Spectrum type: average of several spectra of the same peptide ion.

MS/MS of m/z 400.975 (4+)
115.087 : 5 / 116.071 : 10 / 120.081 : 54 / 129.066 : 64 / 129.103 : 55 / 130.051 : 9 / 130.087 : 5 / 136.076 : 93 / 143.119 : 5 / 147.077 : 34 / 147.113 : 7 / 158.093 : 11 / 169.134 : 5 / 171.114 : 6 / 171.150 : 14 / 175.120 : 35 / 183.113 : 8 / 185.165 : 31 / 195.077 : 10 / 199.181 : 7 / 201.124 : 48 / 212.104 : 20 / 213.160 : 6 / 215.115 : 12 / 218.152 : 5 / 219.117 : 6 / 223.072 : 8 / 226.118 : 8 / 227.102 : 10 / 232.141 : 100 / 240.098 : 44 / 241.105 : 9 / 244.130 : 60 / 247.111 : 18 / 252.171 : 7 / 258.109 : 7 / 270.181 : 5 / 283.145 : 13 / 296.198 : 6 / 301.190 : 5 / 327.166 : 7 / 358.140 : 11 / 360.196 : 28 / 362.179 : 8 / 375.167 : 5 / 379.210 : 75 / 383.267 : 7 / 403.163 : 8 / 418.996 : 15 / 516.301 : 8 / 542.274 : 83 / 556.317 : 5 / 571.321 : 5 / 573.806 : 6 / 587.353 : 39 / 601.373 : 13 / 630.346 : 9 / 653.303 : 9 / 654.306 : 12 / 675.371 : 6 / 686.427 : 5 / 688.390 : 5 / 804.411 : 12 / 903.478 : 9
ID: IDLLDKVEAEEKAK - very likely
Backbone bonds with an ion: 7 of 13 | Species: Escherichia coli | Residues whose order the peaks leave open: I1-L3, D5-K6, A9-K12
Annotated peaks:
  129.103 y1-H2O
  201.124 a2
  804.411 y7
  630.346 y11++
  903.478 y8
  147.113 y1
  573.806 y10++
  675.371 y6
  218.152 y2
  130.087 y1-NH3

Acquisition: The biological material was derived from Escherichia coli. MS/MS fragmentation: HCD.